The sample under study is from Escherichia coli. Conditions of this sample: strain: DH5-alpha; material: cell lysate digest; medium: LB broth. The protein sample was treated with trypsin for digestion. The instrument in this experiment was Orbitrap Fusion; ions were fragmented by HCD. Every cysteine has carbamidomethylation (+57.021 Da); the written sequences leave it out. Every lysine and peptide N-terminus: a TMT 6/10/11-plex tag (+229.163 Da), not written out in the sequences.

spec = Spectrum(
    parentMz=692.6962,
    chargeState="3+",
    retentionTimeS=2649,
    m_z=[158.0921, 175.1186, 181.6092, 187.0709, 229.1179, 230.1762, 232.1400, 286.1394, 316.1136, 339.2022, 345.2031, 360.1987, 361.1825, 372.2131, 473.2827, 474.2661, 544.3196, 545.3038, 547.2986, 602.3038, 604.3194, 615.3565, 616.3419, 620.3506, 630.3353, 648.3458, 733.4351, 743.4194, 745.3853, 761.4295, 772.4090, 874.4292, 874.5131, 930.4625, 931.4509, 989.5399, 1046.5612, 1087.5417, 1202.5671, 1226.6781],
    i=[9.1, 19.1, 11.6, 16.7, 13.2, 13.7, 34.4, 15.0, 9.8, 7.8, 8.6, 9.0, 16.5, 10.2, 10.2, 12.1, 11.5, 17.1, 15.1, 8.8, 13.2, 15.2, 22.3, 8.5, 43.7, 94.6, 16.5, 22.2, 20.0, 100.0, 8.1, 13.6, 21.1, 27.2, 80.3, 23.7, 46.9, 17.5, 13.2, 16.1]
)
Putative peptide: DTTTIIDGVGEEAAIQ[+0.9840]GR
Est. probability: 90%
Molecular formula: C84[13C]4H147N22[15N]O34
Calculated mass: 2075.0585 Da
Error: +4.0 ppm
Explained intensity: 82%
Protein: Chaperonin GroEL (groEL, P0A6F7)
Measured neutral mass: 2075.067 Da
Residues whose order the peaks leave open: none
Ions assigned: y_1 = 175.1186; y_2 = 232.1400; y_3 = 361.1825; y_4 = 474.2661; y_5 = 545.3038; y_6 = 616.3419; y_7 = 745.3853; y_8 = 874.4292; y_9 = 931.4509; y_11 = 1087.5417; y_12 = 1202.5671; b_1 = 345.2031; b_3 = 547.2986; b_4 = 648.3458; b_5 = 761.4295; b_6 = 874.5131; b_7 = 989.5399; b_8 = 1046.5612; y_1-NH3 = 158.0921; b_4-H2O = 630.3353; b_5-H2O = 743.4194; a_4 = 620.3506; a_5 = 733.4351; int(GE) = 187.0709; int(ID) = 229.1179; int(IDG) = 286.1394; int(GEE) = 316.1136